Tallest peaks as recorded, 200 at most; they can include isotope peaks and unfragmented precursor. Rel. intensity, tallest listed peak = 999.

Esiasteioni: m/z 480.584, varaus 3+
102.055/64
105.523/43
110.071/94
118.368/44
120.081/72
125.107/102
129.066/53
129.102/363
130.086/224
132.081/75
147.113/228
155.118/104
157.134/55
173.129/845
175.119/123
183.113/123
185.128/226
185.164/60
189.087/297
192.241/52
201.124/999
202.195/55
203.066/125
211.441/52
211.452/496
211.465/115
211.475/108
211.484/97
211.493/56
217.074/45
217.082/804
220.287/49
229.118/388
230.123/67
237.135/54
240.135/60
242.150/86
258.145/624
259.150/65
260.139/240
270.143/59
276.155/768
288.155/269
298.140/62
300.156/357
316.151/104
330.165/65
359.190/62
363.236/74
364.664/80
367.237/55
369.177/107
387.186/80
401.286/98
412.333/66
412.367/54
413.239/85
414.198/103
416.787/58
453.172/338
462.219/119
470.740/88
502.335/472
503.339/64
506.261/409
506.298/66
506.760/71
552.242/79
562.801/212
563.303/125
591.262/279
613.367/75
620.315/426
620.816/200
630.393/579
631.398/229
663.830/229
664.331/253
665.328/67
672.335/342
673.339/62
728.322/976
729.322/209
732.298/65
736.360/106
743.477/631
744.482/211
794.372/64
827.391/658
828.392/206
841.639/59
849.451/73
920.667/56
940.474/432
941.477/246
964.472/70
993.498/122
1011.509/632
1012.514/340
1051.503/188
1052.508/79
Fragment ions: 147.113 = y1, 276.155 = y2, 462.219 = y4, 591.262 = y5, 728.322 = y6, 364.664 = y6^2, 827.391 = y7, 414.198 = y7^2, 940.474 = y8, 470.740 = y8^2, 1011.509 = y9, 506.261 = y9^2, 562.801 = y10^2, 620.315 = y11^2, 663.830 = y12^2, 201.124 = b2, 316.151 = b3, 129.102 = y1-H2O, 130.086 = y1-NH3, 258.145 = y2-H2O, 993.498 = y9-H2O, 183.113 = b2-H2O, 298.140 = b3-H2O, 173.129 = a2, 288.155 = a3, 157.134 = internal-LA-CO, 185.128 = internal-LA, 203.066 = internal-SN[+0.9840], 229.118 = internal-N[+0.9840]L, 237.135 = internal-VH, 300.156 = internal-N[+0.9840]LA, 387.186 = internal-SN[+0.9840]LA, 413.239 = internal-N[+0.9840]LAL, 453.172 = internal-HEAD, 102.055 = imm E, 110.071 = imm H, 230.123 = internal-N[+0.9840]L isotope, 259.150 = y2-H2O isotope, 506.760 = y9^2 isotope, 563.303 = y10^2 isotope, 620.816 = y11^2 isotope, 664.331 = y12^2 isotope, 729.322 = y6 isotope, 828.392 = y7 isotope, 941.477 = y8 isotope, 1012.514 = y9 isotope
Possible peptides:
* LSN[+0.9840]LALVHEADEK	99%
PTMs: deamidation on N3
Monoisotopic mass: 1438.7304 Da
Share of listed intensity explained: 63%
Bonds covered: 11 of 12
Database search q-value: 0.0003
Protein: Large ribosomal subunit protein bL35 (rpmI, P48959)
Residues: 46-58
Precursor neutral mass: 1438.730 Da
Stretches of unproven order: A10-D11

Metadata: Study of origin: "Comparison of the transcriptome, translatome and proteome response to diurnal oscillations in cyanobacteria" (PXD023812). The sample comes from Synechocystis sp. PCC 6803 substr. GT-I. Sample details: strain: PCC 6803 substrain GT-I; material: cells; medium: BG-11; setting: turbidostat photobioreactor, artificial day-night light regime, 7% CO2. Cleaved with trypsin. The instrument was Q Exactive HF, and the fragmentation method was HCD.